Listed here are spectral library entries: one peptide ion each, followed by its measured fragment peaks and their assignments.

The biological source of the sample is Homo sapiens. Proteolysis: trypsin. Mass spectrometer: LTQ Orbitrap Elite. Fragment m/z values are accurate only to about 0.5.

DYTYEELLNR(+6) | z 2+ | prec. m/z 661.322
215.1 <4>
243.1 <4>
251.0 <11>
278.1 <5> y2-NH3+
279.0 <8> b2+
287.1 <4>
294.1 <4>
295.1 <15> y2+
332.2 <3>
356.1 <3>
362.1 <6> b3-H2O+
380.1 <10> b3+
407.2 <4>
408.2 <17> y3+
434.1 <4>
459.2 <4>
513.3 <17>
521.5 <17> y4+
522.3 <10>
525.2 <10> b4-H2O+
549.3 <14>
550.1 <13>
553.5 <12>
575.5 <15>
599.3 <79>
638.7 <18>
642.7 <26>
643.6 <64>
648.7 <18>
650.4 <25> y5+
651.4 <25>
652.3 <94> precursor-H2O++
706.4 <6>
733.2 <5>
735.9 <9>
777.4 <14>
778.4 <8>
779.5 <29> y6+
785.4 <12>
801.4 <12> b6+
803.5 <11>
824.9 <100>
848.5 <13>
849.6 <10>
860.3 <10>
869.5 <75>
883.6 <31>
884.9 <10>
898.6 <21>
914.4 <16> b7+
934.2 <12>
942.6 <22> y7+
949.6 <10>
992.6 <4>
998.6 <8>
1009.4 <6> b8-H2O+
1027.5 <26> b8+
1036.6 <4>
1043.6 <28> y8+
1044.6 <4> y8+ 13C
1066.6 <6>
1097.5 <6>
1107.6 <3>
1141.6 <4> b9+
Estimated confidence: high

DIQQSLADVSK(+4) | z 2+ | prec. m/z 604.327
185.1 <8>
201.0 <13>
213.1 <18>
216.0 <5>
229.0 <10> b2+
238.1 <11> y2+
257.0 <6>
326.2 <17>
327.2 <6>
337.2 <8> y3+
357.2 <12> b3+
375.2 <6>
384.8 <9>
411.3 <8>
422.3 <8>
439.4 <11>
452.3 <27> y4+
481.2 <56>
482.1 <12>
489.6 <20>
490.3 <72> y9++
496.8 <100>
497.6 <24>
523.3 <25> y5+
555.2 <18> b5-NH3+
571.0 <28>
572.2 <30> b5+
580.0 <18>
585.3 <20>
586.6 <51>
592.5 <24>
595.2 <100> precursor-H2O++
636.4 <19> y6+
667.4 <11> b6-H2O+
668.6 <7>
680.4 <13>
685.5 <9> b6+
688.7 <8>
709.5 <25>
711.2 <9>
723.5 <41> y7+
738.4 <9> b7-H2O+
756.4 <20> b7+
763.5 <8>
767.4 <41>
768.4 <29>
769.4 <12>
833.6 <6> y8-H2O+
834.5 <6> y8-NH3+
851.5 <35> y8+
871.3 <6> b8+
880.5 <25>
881.5 <18>
882.5 <6>
895.5 <8>
962.6 <8> y9-NH3+
966.6 <6>
970.5 <19> b9+
979.6 <20> y9+
992.6 <32>
993.6 <41>
994.5 <31>
995.5 <10>
1057.6 <5> b10+
Estimated confidence: high